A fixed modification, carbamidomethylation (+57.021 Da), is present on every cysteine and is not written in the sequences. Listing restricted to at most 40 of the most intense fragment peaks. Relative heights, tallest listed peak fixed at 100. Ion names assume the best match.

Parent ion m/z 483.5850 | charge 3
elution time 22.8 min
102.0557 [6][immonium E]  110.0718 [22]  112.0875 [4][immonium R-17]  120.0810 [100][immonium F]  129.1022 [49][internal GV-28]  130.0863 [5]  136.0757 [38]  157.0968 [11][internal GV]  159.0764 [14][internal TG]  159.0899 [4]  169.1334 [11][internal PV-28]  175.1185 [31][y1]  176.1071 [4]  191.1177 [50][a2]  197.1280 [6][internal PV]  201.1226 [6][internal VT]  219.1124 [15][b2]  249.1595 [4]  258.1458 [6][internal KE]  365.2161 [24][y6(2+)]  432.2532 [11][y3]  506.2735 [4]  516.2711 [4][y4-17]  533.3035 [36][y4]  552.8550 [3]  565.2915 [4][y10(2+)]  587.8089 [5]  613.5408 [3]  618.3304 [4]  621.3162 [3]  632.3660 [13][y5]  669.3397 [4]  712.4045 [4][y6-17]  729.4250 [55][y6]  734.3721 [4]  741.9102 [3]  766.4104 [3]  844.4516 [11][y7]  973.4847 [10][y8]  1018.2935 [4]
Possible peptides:
1) AFTGVEDPVTKER (prob. 99%)
Calculated mass: 1447.7307 Da
Intensity explained: 80%
Order not fixed by the main ion series: A1-F2, G4-V5, K11-E12

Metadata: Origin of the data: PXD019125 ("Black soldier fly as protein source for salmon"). Source species: Salmo salar. Conditions of this sample: material: skin mucus; time: 7 weeks of feeding. Digestion protease: trypsin. Acquisition: HCD on Q Exactive.